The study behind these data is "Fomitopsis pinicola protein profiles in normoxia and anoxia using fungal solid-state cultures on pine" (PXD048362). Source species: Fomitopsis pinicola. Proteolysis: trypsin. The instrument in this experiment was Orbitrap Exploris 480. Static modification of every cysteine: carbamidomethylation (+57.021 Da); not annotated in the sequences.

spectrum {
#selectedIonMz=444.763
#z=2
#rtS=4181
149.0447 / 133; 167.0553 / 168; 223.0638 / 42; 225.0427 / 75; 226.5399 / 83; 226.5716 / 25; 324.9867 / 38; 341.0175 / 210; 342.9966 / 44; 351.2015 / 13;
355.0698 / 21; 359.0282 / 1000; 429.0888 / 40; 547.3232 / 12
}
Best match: IDLPVFGK - 0.90
PTMs: none | Molecular formula: C43H69N9O11 | Theoretical neutral mass: 887.5117 Da | Explained intensity: 1% | Precursor neutral mass: 887.511 Da
Explained peaks:
- 351.20: y3+
- 547.32: y5+